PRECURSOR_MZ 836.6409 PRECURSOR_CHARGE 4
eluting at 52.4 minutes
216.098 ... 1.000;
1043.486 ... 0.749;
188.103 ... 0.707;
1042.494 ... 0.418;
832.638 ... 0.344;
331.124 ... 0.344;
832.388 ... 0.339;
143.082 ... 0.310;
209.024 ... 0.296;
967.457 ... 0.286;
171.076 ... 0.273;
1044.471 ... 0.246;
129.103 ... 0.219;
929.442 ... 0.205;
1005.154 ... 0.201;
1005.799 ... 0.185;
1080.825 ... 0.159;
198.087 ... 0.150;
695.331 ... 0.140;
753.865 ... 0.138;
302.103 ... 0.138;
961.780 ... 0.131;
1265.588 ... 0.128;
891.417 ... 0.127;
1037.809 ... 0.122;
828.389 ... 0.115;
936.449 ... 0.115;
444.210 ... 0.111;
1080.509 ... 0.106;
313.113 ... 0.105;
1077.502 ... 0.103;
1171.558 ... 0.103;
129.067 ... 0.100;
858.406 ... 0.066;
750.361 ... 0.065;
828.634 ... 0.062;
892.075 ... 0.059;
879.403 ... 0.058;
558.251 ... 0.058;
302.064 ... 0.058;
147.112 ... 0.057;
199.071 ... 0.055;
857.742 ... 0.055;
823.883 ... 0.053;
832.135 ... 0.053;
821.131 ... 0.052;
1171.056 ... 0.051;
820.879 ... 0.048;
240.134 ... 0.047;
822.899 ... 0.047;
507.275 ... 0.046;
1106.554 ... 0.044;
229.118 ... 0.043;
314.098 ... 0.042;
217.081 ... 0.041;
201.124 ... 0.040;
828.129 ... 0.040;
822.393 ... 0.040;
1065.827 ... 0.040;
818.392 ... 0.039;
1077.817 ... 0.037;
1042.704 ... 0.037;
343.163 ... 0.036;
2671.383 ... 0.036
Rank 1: NTDLNNTTEEKPDVEHQIEEKENESSSVK
Posterior probability: 99%
Modified residues: none; Formula: C136H219N39O59; Mass error: +0.3 ppm; Share of listed intensity explained: 70%; Bonds covered: 17 of 28; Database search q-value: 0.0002; Protein match: Sister chromatid cohesion protein PDS5 homolog C (PDS5C, Q8GUP3); Location: 342-370; Taxon: Arabidopsis thaliana
Ion assignments: 147.112 y1 | 507.275 y5 | 750.361 y7 | 879.403 y8 | 1265.588 y11 | 753.865 y13(2+) | 822.393 y14(2+) | 936.449 y16(2+) | 1042.494 y18(2+) | 695.331 y18(3+) | 1106.554 y19(2+) | 1171.056 y20(2+) | 857.742 y22(3+) | 891.417 y23(3+) | 929.442 y24(3+) | 967.457 y25(3+) | 1005.154 y26(3+) | 1043.486 y27(3+) | 216.098 b2 | 331.124 b3 | 444.210 b4 | 558.251 b5 | 129.103 y1-H2O | 198.087 b2-H2O | 199.071 b2-NH3 | 313.113 b3-H2O | 314.098 b3-NH3 | 188.103 a2 | 832.135 precursor-H2O(4+) | 832.388 precursor-NH3(4+) | 201.124 DL-CO internal | 217.081 TD internal | 229.118 DL internal | 343.163 DLN internal | 822.899 y14(2+) M+1 | 832.638 precursor-NH3(4+) M+1 | 1171.558 y20(2+) M+1

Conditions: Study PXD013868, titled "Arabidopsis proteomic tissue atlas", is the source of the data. The biological source of the sample is Arabidopsis thaliana. Experimental condition: strain: Columbia-0; genotype: wild type. Cleaved with trypsin. Tandem mass spectra were obtained on Q Exactive HF by means of HCD fragmentation.